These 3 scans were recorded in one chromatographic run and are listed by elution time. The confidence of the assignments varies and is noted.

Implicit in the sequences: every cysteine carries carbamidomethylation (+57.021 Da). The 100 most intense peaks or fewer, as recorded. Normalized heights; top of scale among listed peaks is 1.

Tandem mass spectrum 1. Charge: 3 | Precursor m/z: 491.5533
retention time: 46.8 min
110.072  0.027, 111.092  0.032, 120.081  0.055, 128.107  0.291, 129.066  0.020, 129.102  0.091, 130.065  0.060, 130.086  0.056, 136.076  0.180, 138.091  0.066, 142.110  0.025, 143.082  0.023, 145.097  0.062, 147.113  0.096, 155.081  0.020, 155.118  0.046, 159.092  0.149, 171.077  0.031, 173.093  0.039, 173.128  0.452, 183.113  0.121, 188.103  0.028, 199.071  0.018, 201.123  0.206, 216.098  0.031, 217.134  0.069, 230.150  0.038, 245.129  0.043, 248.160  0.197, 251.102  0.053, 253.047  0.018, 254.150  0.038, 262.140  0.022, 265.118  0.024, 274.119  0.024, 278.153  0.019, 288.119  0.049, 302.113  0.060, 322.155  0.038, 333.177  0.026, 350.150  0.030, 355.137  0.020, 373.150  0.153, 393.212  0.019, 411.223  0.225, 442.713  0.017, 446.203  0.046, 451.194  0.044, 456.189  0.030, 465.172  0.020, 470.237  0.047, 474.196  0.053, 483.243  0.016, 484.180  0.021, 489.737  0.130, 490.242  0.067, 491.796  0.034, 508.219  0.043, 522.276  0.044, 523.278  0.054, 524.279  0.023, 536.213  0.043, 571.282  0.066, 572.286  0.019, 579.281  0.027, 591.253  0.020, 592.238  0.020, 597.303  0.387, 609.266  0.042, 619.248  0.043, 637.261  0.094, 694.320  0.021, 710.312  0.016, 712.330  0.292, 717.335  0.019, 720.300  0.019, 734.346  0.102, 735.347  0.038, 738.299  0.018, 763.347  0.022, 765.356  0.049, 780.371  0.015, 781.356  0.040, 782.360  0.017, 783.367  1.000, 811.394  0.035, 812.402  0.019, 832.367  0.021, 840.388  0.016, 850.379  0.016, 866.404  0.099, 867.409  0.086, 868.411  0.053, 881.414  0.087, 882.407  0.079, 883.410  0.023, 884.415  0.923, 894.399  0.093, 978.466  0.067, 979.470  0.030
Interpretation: NTDYPFYTHADK at M+1 90%
From protein: Six-hairpin glycosidase (PBR_1230, D8DV30)
Taxon: Segatella baroniae
Identified fragments:
m/z 110.07: imm. H
m/z 120.08: imm. F
m/z 129.10: y1-H2O
m/z 130.09: y1-NH3
m/z 136.08: imm. Y
m/z 147.11: y1
m/z 188.10: a2
m/z 199.07: b2-NH3
m/z 216.10: b2
m/z 262.14: y2
m/z 333.18: y3
m/z 470.24: y4
m/z 489.74: y8^2+
m/z 490.24: y8^2+ 13C
m/z 571.28: y5
m/z 572.29: y5 13C
m/z 720.30: b6-H2O
m/z 734.35: y6
m/z 735.35: y6 13C
m/z 881.41: y7
m/z 978.47: y8
m/z 979.47: y8 13C

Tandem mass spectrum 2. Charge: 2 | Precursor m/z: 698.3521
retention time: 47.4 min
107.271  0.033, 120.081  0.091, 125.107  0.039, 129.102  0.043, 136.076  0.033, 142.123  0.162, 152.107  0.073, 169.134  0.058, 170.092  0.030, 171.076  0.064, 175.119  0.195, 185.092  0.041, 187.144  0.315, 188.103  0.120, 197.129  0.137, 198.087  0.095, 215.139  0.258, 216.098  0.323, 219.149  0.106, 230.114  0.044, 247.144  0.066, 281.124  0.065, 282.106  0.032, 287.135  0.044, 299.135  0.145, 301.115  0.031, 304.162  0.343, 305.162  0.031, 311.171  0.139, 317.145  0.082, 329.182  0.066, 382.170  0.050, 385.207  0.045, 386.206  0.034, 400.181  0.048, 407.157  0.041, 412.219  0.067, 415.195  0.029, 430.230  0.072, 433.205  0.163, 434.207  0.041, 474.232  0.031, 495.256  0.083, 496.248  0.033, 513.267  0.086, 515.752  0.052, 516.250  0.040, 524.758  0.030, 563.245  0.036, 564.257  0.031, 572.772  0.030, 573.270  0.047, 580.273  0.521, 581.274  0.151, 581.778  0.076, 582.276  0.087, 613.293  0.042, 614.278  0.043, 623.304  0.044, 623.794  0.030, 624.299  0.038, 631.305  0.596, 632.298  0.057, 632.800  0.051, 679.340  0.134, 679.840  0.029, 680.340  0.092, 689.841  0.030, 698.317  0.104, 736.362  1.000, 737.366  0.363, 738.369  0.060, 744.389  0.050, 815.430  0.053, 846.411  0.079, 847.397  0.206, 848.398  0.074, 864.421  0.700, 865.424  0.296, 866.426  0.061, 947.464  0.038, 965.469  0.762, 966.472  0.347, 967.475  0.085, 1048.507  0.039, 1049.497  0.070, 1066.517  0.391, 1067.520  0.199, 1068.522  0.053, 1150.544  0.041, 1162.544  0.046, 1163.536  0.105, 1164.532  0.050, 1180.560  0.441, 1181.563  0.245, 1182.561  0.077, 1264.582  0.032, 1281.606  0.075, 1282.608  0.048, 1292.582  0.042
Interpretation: LTNTTQGVFEER at M+1 99%
From protein: O-acetylhomoserine (Thiol)-lyase (PBR_1301, D8DV71)
Taxon: Segatella baroniae
Identified fragments:
m/z 120.08: imm. F
m/z 175.12: y1
m/z 187.14: a2
m/z 188.10: int TN-CO
m/z 197.13: b2-H2O
m/z 198.09: int TN-H2O
m/z 215.14: b2
m/z 216.10: int TN
m/z 219.15: int VF-CO
m/z 230.11: int TQ
m/z 247.14: int VF
m/z 287.14: y2-NH3
m/z 299.14: int TNT-H2O
m/z 304.16: y2
m/z 305.16: y2 13C
m/z 311.17: b3-H2O
m/z 317.15: int TNT
m/z 329.18: b3
m/z 386.21: int TQGV
m/z 412.22: b4-H2O
m/z 415.20: y3-H2O
m/z 430.23: b4
m/z 433.21: y3
m/z 434.21: y3 13C
m/z 474.23: y8-H2O^2+
m/z 513.27: b5-H2O
m/z 524.76: y9-H2O^2+
m/z 563.25: y4-NH3
m/z 580.27: y4
m/z 581.27: y4 13C
m/z 582.28: y4 13C2
m/z 632.30: y11-H2O^2+
m/z 632.80: y11-H2O^2+ 13C
m/z 679.34: y5
m/z 680.34: y5 13C
m/z 736.36: y6
m/z 737.37: y6 13C
m/z 738.37: y6 13C2
m/z 815.43: b8
m/z 846.41: y7-H2O
m/z 847.40: y7-NH3
m/z 848.40: y7-NH3 13C
m/z 864.42: y7
m/z 865.42: y7 13C
m/z 866.43: y7 13C2
m/z 947.46: y8-H2O
m/z 965.47: y8
m/z 966.47: y8 13C
m/z 967.48: y8 13C2
m/z 1048.51: y9-H2O
m/z 1049.50: y9-NH3
m/z 1066.52: y9
m/z 1067.52: y9 13C
m/z 1068.52: y9 13C2
m/z 1162.54: y10-H2O
m/z 1163.54: y10-NH3
m/z 1164.53: y10-NH3 13C
m/z 1180.56: y10
m/z 1181.56: y10 13C
m/z 1182.56: y10 13C2
m/z 1264.58: y11-NH3
m/z 1281.61: y11
m/z 1282.61: y11 13C

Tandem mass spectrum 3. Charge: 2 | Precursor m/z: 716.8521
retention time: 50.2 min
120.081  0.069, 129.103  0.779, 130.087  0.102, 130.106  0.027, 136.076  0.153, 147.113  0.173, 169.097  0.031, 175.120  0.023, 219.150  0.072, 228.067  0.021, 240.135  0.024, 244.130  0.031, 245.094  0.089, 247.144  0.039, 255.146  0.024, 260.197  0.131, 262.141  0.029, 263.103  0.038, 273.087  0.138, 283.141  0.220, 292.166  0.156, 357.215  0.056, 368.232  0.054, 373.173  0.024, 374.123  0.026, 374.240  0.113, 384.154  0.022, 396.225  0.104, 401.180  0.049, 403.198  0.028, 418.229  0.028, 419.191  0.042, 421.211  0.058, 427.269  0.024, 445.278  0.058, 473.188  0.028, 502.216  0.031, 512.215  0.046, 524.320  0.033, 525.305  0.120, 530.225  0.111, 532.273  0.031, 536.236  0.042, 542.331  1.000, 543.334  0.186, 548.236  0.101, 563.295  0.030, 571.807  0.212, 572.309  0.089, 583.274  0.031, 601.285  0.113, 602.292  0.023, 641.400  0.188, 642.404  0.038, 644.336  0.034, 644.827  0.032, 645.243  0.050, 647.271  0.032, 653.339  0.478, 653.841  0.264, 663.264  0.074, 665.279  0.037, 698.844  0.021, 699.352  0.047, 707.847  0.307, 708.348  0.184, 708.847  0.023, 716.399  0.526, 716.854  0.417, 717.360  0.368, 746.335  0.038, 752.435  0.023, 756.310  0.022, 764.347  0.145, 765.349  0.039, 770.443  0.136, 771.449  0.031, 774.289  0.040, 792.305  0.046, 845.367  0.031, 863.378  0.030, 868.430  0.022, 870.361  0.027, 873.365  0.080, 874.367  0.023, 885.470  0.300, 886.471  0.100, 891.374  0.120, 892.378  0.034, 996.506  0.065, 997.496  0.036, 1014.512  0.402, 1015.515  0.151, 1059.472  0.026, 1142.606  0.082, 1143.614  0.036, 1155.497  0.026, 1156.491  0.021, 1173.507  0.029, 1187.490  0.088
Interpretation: no reliable match

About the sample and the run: Sampled organism(s): Segatella baroniae B14. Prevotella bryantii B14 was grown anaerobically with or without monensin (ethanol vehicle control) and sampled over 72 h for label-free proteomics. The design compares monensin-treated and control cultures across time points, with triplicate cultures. Recorded for this sample: strain: B14; material: cells; medium: M2-B. Digested with trypsin. Run on Q Exactive HF, fragmented with HCD.